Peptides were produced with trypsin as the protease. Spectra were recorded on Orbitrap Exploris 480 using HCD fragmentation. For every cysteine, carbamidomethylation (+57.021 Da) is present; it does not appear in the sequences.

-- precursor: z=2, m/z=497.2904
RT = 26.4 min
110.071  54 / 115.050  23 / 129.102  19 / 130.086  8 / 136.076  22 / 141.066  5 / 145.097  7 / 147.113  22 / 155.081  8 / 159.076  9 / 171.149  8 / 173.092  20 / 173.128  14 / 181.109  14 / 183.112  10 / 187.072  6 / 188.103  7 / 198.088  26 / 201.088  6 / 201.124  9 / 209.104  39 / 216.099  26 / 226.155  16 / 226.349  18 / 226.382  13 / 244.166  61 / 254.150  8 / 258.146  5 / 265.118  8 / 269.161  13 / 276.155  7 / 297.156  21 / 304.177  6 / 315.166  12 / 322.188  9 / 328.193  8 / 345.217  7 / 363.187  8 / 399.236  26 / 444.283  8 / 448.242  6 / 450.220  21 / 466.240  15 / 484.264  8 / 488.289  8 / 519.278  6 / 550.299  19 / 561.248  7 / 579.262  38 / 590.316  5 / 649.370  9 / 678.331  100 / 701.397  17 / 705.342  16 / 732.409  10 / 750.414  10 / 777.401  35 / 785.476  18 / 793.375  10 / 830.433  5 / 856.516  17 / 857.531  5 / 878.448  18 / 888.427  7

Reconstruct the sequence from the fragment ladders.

With a charge of 2+, the precursor at m/z 497.2904 amounts to 992.566 Da as a neutral molecule.

y series | from C-terminus | start H2O + H+ (19.018):
y1 147.113: +128.095 = K
y2 244.166: +97.053 = P
y3 345.217: +101.051 = T
y4 444.283: +99.066 = V
y? 785.476: +341.193 = a gap (residues unknown)
y? 856.516: +71.040 = A
Spacing between the final y ion and MH+: 137.06 = H

For the b series, read from the N-terminus and start from a proton (1.007):
b2 209.104: +208.097 = a gap that may be A + H (this step gives no order)
b3 322.188: +113.084 = L/I
b5 550.299: +228.111 = a gap that may be D + L/I, or E + V, or M + P (this step gives no order)
b6 649.370: +99.071 = V
b7 750.414: +101.044 = T
Delta (MH+ - H2O - last b): 225.15 = a gap that may be K + P (this step gives no order)

Putting the steps together: HAL[228.111]VTPK. This is not a full sequence. L = Leu or Ile.

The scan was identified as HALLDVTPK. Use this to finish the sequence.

LD weighs 228.111, for the gap of 228.111.
Whole peptide: calculated 992.565 Da, measured 992.566.

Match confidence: 0.99
Peaks accounted for:
147.113,y1 +K
244.166,y2 +P
345.217,y3 +T
444.283,y4 +V
785.476,y7 +LLD
856.516,y8 +A
209.104,b2 +HA
322.188,b3 +L
550.299,b5 +LD
649.370,b6 +V
750.414,b7 +T
129.102,y1-H2O
130.086,y1-NH3
226.155,y2-H2O
304.177,b3-H2O
732.409,b7-H2O
181.109,a2
488.289,prec-H2O^2
110.071,imm(H)